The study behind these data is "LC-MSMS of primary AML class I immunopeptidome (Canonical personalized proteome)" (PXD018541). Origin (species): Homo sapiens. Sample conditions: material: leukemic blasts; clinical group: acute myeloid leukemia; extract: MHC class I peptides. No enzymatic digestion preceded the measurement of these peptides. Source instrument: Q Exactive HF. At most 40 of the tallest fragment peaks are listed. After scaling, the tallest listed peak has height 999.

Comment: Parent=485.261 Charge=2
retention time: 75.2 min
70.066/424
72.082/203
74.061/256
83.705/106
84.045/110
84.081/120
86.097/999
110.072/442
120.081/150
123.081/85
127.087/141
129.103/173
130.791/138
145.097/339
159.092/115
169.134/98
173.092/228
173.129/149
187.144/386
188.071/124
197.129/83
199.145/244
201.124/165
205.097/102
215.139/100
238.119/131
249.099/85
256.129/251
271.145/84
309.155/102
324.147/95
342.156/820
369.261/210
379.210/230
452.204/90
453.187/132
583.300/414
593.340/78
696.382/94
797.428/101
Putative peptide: ATTILQHW (prob. 99%)
Modified residues: none
Molecular formula: C45H68N12O12
Monoisotopic mass: 968.5080 Da
Intensity explained: 64%
Protein match: DNA-dependent protein kinase catalytic subunit (PRKDC, P78527)
Neutral mass: 968.507 Da
Order not shown by the fragments: A1-T2, L5-Q6
Peak assignments:
70.066/424 "unassigned"
72.082/203 "unassigned"
74.061/256 "imm T"
83.705/106 "unassigned"
84.045/110 "imm Q-17"
84.081/120 "unassigned"
86.097/999 "imm L/I"
110.072/442 "imm H"
120.081/150 "unassigned"
123.081/85 "unassigned"
127.087/141 "unassigned"
129.103/173 "unassigned"
130.791/138 "unassigned"
145.097/339 "a2"
159.092/115 "imm W"
169.134/98 "unassigned"
173.092/228 "b2"
173.129/149 "unassigned"
187.144/386 "internal TI-28"
188.071/124 "unassigned"
197.129/83 "internal TI-18"
199.145/244 "unassigned"
201.124/165 "unassigned"
205.097/102 "y1"
215.139/100 "internal TI"
238.119/131 "unassigned"
249.099/85 "unassigned"
256.129/251 "b3-18"
271.145/84 "unassigned"
309.155/102 "unassigned"
324.147/95 "y2-18"
342.156/820 "y2"
369.261/210 "unassigned"
379.210/230 "internal LQH"
452.204/90 "y3-18"
453.187/132 "y3-17"
583.300/414 "y4"
593.340/78 "unassigned"
696.382/94 "y5"
797.428/101 "y6"